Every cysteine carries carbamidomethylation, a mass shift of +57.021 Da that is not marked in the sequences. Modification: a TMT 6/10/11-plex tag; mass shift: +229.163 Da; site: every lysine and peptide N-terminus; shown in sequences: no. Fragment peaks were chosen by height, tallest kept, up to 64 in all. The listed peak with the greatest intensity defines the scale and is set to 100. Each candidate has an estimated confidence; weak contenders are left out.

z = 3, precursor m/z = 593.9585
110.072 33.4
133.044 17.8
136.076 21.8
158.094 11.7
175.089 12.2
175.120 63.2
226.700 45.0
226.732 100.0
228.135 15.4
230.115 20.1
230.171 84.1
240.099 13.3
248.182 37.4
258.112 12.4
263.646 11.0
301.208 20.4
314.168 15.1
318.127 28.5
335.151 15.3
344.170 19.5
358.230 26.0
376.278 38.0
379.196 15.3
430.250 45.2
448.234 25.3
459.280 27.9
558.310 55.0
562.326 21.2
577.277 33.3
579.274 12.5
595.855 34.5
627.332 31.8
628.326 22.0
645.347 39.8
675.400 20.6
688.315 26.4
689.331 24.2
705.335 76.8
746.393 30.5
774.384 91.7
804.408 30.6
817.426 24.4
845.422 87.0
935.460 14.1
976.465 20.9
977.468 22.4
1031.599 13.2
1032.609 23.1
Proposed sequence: AEQSEAMVQEICR, fairly confident
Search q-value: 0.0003
Order not shown by the fragments: none
Fragment assignments: y1 (175.120), y2 (335.151), y3 (448.234), y4 (577.277), y5 (705.335), y6 (804.408), b1 (301.208), b2 (430.250), b3 (558.310), b4 (645.347), b5 (774.384), b6 (845.422), b7 (976.465), y1-NH3 (158.094), y2-NH3 (318.127), y5-NH3 (688.315), y5-H2O²⁺ (344.170), b4-H2O (627.332), a5 (746.393), a6 (817.426), int(VQ) (228.135), int(EQ-CO) (230.115), int(EQ-H2O) (240.099), int(EQ) (258.112), imm C(cam) (133.044), intact tag (230.171), b4-H2O iso1 (628.326), b7 iso1 (977.468)

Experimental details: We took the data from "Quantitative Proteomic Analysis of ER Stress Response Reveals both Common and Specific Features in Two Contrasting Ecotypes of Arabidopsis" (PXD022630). Taxon: Arabidopsis thaliana. The enzyme used for digestion was trypsin. Instrument = Q Exactive; fragmentation = HCD.